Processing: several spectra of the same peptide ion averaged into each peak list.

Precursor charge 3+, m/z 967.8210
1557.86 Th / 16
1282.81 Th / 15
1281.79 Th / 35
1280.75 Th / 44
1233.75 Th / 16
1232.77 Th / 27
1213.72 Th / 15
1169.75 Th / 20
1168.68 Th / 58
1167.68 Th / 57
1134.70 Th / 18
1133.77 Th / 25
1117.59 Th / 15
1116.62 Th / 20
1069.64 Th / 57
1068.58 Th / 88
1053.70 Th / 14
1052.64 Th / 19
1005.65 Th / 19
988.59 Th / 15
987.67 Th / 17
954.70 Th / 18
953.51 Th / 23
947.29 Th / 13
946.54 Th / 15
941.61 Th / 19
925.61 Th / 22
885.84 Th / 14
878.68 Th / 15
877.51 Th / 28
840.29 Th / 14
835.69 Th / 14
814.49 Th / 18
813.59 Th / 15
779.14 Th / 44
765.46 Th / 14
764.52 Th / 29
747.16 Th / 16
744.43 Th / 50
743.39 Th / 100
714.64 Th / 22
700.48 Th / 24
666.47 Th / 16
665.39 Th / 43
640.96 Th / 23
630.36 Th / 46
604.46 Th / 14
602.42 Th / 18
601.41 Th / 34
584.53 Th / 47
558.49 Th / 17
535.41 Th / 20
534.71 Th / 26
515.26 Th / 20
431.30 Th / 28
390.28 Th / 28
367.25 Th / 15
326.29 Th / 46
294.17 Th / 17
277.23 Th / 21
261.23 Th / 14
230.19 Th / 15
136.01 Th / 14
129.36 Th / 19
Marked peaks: 294.17 [y(2)+ +M(+15.99)K], 431.30 [y(3)+ +H], 665.39 [y(5)+ +SF], 764.52 [y(6)+ +V], 877.51 [y(7)+ +I], 1005.65 [y(8)+ +Q], 1133.77 [y(9)+ +Q], 1232.77 [y(10)+ +V], 515.26 [b(4)+], 630.36 [b(5)+ +D], 743.39 [b(6)+ +L], 953.51 [b(8)+ +PI], 1068.58 [b(9)+ +D], 1167.68 [b(10)+ +V], 584.53 [b(10)++], 1280.75 [b(11)+ +L], 640.96 [b(11)++], 714.64 [b(12)++ +M(+15.99)], 779.14 [b(13)++ +E], 835.69 [b(14)++ +L], 277.23 [y(2)-NH3+], 987.67 [y(8)-H2O+], 1116.62 [y(9)-NH3+], 925.61 [a(8)+], 666.47 [y(5)+ 13C], 744.43 [b(6)+ 13C], 765.46 [y(6)+ 13C], 878.68 [y(7)+ 13C], 1117.59 [y(9)-NH3+ 13C], 1134.70 [y(9)+ 13C], 1233.75 [y(10)+ 13C], 1281.79 [b(11)+ 13C]
Ranking: {"RQDDDLPIDVLM(+15.99)ELVQQIVSFHM(+15.99)K": "confident, 99%"}
Mods: oxidation on M12 and oxidation on M23
Calculated monoisotopic mass: 2900.4412 Da
Bonds covered: 17 of 23

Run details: Source organism: Zea mays. Frag. method: HCD. Fragment tolerance: 0.5 m/z.